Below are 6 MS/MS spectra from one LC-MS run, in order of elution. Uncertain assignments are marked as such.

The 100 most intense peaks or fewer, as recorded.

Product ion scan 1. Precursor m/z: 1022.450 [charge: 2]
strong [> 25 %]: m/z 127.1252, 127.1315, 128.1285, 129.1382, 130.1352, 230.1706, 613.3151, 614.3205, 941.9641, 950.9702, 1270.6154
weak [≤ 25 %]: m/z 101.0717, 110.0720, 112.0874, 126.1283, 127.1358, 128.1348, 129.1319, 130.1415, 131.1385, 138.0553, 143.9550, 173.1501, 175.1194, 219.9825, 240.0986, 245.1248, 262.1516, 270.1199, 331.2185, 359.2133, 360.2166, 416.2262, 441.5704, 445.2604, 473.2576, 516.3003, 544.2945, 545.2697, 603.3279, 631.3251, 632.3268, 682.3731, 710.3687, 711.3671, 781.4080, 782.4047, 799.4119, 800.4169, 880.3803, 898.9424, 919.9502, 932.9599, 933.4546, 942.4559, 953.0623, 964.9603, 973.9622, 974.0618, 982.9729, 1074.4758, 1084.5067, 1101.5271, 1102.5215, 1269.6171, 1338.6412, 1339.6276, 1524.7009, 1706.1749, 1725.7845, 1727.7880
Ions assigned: 175.1194 [y1+ +R]; 262.1516 [y2+ +S]; 359.2133 [b1+ +[+229.1629]-E]; 473.2576 [b2+ +N]; 544.2945 [b3+ +A]; 631.3251 [b4+ +S]; 799.4119 [b6+ +PA]; 245.1248 [y2-NH3+]; 416.2262 [y4-CH4SO+]; 545.2697 [y5-CH4SO+]; 613.3151 [b4-H2O+]; 710.3687 [b5-H2O+]; 781.4080 [b6-H2O+]; 331.2185 [a1+]; 445.2604 [a2+]; 516.3003 [a3+]; 603.3279 [a4+]; 112.0874 [R-NH3 immonium]; 230.1706 [cleaved tag]; 126.1283 [tag reporter]; 127.1252 [tag reporter]; 127.1315 [tag reporter]; 127.1358 [tag reporter]; 128.1285 [tag reporter]; 128.1348 [tag reporter]; 129.1319 [tag reporter]; 129.1382 [tag reporter]; 130.1352 [tag reporter]; 130.1415 [tag reporter]; 131.1385 [tag reporter]; 360.2166 [b1+ isotope]; 614.3205 [b4-H2O+ isotope]; 632.3268 [b4+ isotope]; 782.4047 [b6-H2O+ isotope]; 800.4169 [b6+ isotope]
Interpretation: [+229.1629]-ENASPAPGT[+79.9663]TAEEAM[+15.9949]SR
Confidence: tentative
Alternative assignments: [+229.1629]-ENASPAPGTT[+79.9663]AEEAM[+15.9949]SR - tentative
Taxon: Mus musculus

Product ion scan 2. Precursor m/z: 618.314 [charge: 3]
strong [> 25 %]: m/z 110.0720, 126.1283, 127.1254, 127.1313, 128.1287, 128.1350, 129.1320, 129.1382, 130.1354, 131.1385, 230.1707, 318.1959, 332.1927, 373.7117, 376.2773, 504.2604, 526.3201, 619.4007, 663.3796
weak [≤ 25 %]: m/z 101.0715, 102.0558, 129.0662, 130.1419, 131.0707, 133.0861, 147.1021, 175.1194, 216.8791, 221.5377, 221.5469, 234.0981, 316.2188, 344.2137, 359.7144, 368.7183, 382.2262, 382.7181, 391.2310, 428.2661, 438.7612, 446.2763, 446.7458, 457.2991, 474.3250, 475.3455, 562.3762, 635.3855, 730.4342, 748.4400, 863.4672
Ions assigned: 376.2773 [y1+ +K[+229.1629]]; 475.3455 [y2+ +V]; 562.3762 [y3+ +S]; 748.4400 [y5+ +EG]; 863.4672 [y6+ +D]; 344.2137 [b1+ +[+229.1629]-N]; 457.2991 [b2+ +L]; 730.4342 [y5-H2O+]; 526.3201 [b3-H3PO4+]; 663.3796 [b4-H3PO4+]; 332.1927 [b4-H3PO4++]; 382.7181 [b5-H3PO4++]; 446.7458 [b6-H3PO4++]; 504.2604 [b7-H3PO4++]; 316.2188 [a1+]; 101.0715 [Q immonium]; 102.0558 [E immonium]; 110.0720 [H immonium]; 230.1707 [cleaved tag]; 126.1283 [tag reporter]; 127.1254 [tag reporter]; 127.1313 [tag reporter]; 128.1287 [tag reporter]; 128.1350 [tag reporter]; 129.1320 [tag reporter]; 129.1382 [tag reporter]; 130.1354 [tag reporter]; 130.1419 [tag reporter]; 131.1385 [tag reporter]
Interpretation: [+229.1629]-NLS[+79.9663]HTQDEGSVK[+229.1629]
Confidence: confident
Theoretical neutral mass: 1851.9134 Da | Bonds covered: 7 of 11 | Taxon: Mus musculus

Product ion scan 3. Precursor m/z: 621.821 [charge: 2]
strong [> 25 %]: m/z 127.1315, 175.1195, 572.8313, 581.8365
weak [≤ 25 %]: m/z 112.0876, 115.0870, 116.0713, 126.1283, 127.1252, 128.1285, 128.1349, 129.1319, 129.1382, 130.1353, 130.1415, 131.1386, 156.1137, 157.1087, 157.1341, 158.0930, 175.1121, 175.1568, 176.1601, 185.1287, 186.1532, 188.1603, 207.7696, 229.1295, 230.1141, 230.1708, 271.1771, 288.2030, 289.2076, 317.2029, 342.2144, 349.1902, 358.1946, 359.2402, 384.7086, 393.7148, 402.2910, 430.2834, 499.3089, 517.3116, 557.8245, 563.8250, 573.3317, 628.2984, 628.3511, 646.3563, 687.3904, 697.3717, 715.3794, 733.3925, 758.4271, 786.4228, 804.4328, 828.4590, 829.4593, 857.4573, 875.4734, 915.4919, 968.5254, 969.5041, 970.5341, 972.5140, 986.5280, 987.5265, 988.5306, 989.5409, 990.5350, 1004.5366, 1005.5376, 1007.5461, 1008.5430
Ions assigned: 175.1195 [y1+ +R]; 288.2030 [y2+ +L]; 359.2402 [y3+ +A]; 517.3116 [y5+ +SA]; 646.3563 [y6+ +E]; 317.2029 [b1+ +[+229.1629]-S]; 430.2834 [b2+ +L]; 157.1087 [y1-H2O+]; 158.0930 [y1-NH3+]; 271.1771 [y2-NH3+]; 342.2144 [y3-NH3+]; 358.1946 [y7-H3PO4++]; 828.4590 [y8-H3PO4+]; 499.3089 [b3-H3PO4+]; 628.3511 [b4-H3PO4+]; 715.3794 [b5-H3PO4+]; 786.4228 [b6-H3PO4+]; 857.4573 [b7-H3PO4+]; 970.5341 [b8-H3PO4+]; 289.2076 [a1+]; 402.2910 [a2+]; 572.8313 [parent-H3PO4++]; 157.1341 [internal AL-CO]; 185.1287 [internal AL]; 230.1141 [internal SAA]; 112.0876 [R-NH3 immonium]; 230.1708 [cleaved tag]; 126.1283 [tag reporter]; 127.1252 [tag reporter]; 127.1315 [tag reporter]; 128.1285 [tag reporter]; 128.1349 [tag reporter]; 129.1319 [tag reporter]; 129.1382 [tag reporter]; 130.1353 [tag reporter]; 130.1415 [tag reporter]; 131.1386 [tag reporter]; 573.3317 [parent-H3PO4++ isotope]
Interpretation: [+229.1629]-SLS[+79.9663]ESAALR
Confidence: fairly confident
Theoretical neutral mass: 1241.6220 Da | Bonds covered: 7 of 8 | Taxon: Mus musculus

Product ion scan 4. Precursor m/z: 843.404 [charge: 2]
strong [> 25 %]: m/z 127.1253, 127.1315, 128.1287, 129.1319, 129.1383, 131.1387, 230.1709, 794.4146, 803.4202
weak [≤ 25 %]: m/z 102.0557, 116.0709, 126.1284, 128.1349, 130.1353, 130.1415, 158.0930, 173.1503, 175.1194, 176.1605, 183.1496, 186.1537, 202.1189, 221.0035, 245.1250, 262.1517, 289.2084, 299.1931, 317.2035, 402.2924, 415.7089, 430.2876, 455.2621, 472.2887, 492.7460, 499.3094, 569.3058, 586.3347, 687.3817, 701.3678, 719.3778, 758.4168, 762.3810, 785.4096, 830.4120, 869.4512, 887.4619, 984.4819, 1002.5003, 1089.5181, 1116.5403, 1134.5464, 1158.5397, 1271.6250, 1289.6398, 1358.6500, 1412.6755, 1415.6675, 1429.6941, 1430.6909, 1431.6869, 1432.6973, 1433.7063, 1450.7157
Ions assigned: 175.1194 [y1+ +R]; 262.1517 [y2+ +S]; 472.2887 [y4+ +PI]; 586.3347 [y5+ +N]; 687.3817 [y6+ +T]; 758.4168 [y7+ +A]; 887.4619 [y8+ +E]; 1089.5181 [y10+ +SD]; 317.2035 [b1+ +[+229.1629]-S]; 430.2876 [b2+ +L]; 158.0930 [y1-NH3+]; 245.1250 [y2-NH3+]; 455.2621 [y4-NH3+]; 569.3058 [y5-NH3+]; 869.4512 [y8-H2O+]; 984.4819 [y9-H2O+]; 492.7460 [y9-H2O++]; 1158.5397 [y11-H3PO4+]; 1271.6250 [y12-H3PO4+]; 499.3094 [b3-H3PO4+]; 701.3678 [b5-H3PO4+]; 830.4120 [b6-H3PO4+]; 1116.5403 [b9-H3PO4+]; 289.2084 [a1+]; 402.2924 [a2+]; 794.4146 [parent-H3PO4++]; 102.0557 [E immonium]; 230.1709 [cleaved tag]; 126.1284 [tag reporter]; 127.1253 [tag reporter]; 127.1315 [tag reporter]; 128.1287 [tag reporter]; 128.1349 [tag reporter]; 129.1319 [tag reporter]; 129.1383 [tag reporter]; 130.1353 [tag reporter]; 130.1415 [tag reporter]; 131.1387 [tag reporter]
Interpretation: [+229.1629]-SLS[+79.9663]SDEATNPISR
Confidence: confident
Theoretical neutral mass: 1684.7872 Da | Bonds covered: 10 of 12 | Taxon: Mus musculus

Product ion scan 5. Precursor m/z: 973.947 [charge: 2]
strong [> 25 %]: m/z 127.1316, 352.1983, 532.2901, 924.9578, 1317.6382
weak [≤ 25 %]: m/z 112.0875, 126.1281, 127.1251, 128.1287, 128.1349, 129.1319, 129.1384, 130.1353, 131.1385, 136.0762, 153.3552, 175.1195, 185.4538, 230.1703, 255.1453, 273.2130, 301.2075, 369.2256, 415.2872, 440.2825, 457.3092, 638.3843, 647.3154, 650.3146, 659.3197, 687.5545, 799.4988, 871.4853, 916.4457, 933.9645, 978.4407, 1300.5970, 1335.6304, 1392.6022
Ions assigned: 175.1195 [y1+ +R]; 369.2256 [y3+ +PP]; 532.2901 [y4+ +Y]; 647.3154 [y5+ +D]; 301.2075 [b1+ +[+229.1629]-A]; 457.3092 [b2+ +R]; 871.4853 [b6+]; 255.1453 [y2-NH3+]; 352.1983 [y3-NH3+]; 978.4407 [y8-H3PO4+]; 1392.6022 [y12-H3PO4+]; 440.2825 [b2-NH3+]; 638.3843 [b4-NH3+]; 1317.6382 [b10-H3PO4+]; 659.3197 [b10-H3PO4++]; 273.2130 [a1+]; 924.9578 [parent-H3PO4++]; 112.0875 [R-NH3 immonium]; 136.0762 [Y immonium]; 230.1703 [cleaved tag]; 126.1281 [tag reporter]; 127.1251 [tag reporter]; 127.1316 [tag reporter]; 128.1287 [tag reporter]; 128.1349 [tag reporter]; 129.1319 [tag reporter]; 129.1384 [tag reporter]; 130.1353 [tag reporter]; 131.1385 [tag reporter]
Interpretation: [+229.1629]-ARPTTDS[+79.9663]FDDYPPR
Confidence: confident
Theoretical neutral mass: 1945.8774 Da | Bonds covered: 7 of 13 | Taxon: Mus musculus

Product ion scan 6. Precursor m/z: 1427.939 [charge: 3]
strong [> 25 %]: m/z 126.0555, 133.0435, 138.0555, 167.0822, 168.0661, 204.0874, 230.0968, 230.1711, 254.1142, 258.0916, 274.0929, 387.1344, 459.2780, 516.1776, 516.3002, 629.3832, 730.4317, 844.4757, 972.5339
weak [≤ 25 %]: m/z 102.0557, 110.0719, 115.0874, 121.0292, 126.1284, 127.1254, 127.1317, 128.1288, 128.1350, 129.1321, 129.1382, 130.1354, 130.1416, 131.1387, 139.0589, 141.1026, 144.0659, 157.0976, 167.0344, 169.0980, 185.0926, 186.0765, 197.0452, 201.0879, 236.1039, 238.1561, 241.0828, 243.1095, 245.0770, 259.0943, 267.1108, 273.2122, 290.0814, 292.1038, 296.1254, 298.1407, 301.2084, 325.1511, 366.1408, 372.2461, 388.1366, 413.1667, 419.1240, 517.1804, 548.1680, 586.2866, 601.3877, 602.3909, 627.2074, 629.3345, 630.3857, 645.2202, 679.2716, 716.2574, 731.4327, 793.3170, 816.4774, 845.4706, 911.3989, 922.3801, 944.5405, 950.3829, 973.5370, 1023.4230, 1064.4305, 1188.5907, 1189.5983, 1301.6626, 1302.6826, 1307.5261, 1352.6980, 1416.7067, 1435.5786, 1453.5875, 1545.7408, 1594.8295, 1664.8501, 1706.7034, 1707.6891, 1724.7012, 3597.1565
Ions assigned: 911.3989 [y8+]; 301.2084 [b1+ +[+229.1629]-A]; 372.2461 [b2+ +A]; 459.2780 [b3+ +S]; 516.3002 [b4+ +G]; 629.3832 [b5+ +I]; 730.4317 [b6+ +T]; 844.4757 [b7+ +N]; 972.5339 [b8+ +Q]; 1023.4230 [y9-NH3+]; 1435.5786 [y13-NH3+]; 1706.7034 [y16-NH3+]; 1188.5907 [b10-H3PO4+]; 1416.7067 [b12-H3PO4+]; 1545.7408 [b13-H3PO4+]; 273.2122 [a1+]; 601.3877 [a5+]; 816.4774 [a7+]; 944.5405 [a8+]; 298.1407 [internal EAP]; 387.1344 [internal PC[+57.0215]E]; 388.1366 [internal EEE]; 413.1667 [internal PAED]; 419.1240 [internal C[+57.0215]EE]; 516.1776 [internal PC[+57.0215]EE]; 548.1680 [internal C[+57.0215]EEE]; 645.2202 [internal PC[+57.0215]EEE]; 679.2716 [internal PAEDEH]; 716.2574 [internal PC[+57.0215]EEEA]; 102.0557 [E immonium]; 110.0719 [H immonium]; 133.0435 [C(cam) immonium]; 230.1711 [cleaved tag]; 126.1284 [tag reporter]; 127.1254 [tag reporter]; 127.1317 [tag reporter]; 128.1288 [tag reporter]; 128.1350 [tag reporter]; 129.1321 [tag reporter]; 129.1382 [tag reporter]; 130.1354 [tag reporter]; 130.1416 [tag reporter]; 131.1387 [tag reporter]; 517.1804 [internal PC[+57.0215]EE isotope]; 602.3909 [a5+ isotope]; 630.3857 [b5+ isotope]; 731.4327 [b6+ isotope]; 973.5370 [b8+ isotope]; 1189.5983 [b10-H3PO4+ isotope]
Interpretation: [+229.1629]-AASGITNQM[+15.9949]S[+79.9663]IDELSPC[+57.0215]EEEAPSSPAEDEHNQNGNLD
Confidence: leaning
Alternative assignments: [+229.1629]-AASGITNQM[+15.9949]SIDELS[+79.9663]PC[+57.0215]EEEAPSSPAEDEHNQNGNLD - doubtful
Taxon: Mus musculus

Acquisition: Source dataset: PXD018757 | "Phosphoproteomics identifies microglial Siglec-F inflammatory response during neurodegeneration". Species: Mus musculus. Experimental condition: method: TMT labelled, phosphopeptide enrichment, LC-MS/MS. Protein digestion was performed with trypsin. Precursors were fragmented using HCD.